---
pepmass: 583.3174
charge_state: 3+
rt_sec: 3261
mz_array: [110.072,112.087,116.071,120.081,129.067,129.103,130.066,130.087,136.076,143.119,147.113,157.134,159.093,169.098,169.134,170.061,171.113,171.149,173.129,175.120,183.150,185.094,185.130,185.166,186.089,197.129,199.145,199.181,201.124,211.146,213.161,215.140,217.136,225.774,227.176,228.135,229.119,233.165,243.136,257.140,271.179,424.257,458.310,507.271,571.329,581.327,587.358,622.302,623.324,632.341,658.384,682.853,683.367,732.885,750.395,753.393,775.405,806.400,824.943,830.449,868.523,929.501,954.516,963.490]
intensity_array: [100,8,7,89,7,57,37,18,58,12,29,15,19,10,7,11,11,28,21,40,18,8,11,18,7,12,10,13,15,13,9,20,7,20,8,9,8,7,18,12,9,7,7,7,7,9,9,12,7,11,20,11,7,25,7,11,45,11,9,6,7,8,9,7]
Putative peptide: VVGQTEAVNAVAEAVLR, carrying a sodium ion in place of a proton (+21.982 Da) at an undetermined site
Confidence: strong
Neutral mass: 1746.930 Da
Peaks accounted for: 112.087 -> imm R-17; 171.149 -> a2; 175.120 -> y1; 199.145 -> b2; 271.179 -> y2-17; 458.310 -> y4; 587.358 -> y5; 623.324 -> y12-18^2; 632.341 -> y12^2; 658.384 -> y6; 682.853 -> y13^2; 775.405 -> y15^2; 806.400 -> b8; 824.943 -> y16^2

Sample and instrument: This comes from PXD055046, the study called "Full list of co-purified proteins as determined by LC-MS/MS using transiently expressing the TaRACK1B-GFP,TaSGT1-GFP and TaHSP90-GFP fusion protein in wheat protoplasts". The material is from Triticum aestivum. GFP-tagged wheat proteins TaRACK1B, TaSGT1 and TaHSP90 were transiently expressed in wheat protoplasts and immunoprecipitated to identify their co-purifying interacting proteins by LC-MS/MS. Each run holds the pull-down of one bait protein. Experimental condition: material: protoplasts; genotype: transient expression of TaSGT1-GFP; treatment: bait TaSGT1-GFP; time: 16 h after transfection; extract: immunoprecipitation eluate. Enzymatic digestion was performed using trypsin. Which fragmentation method? HCD.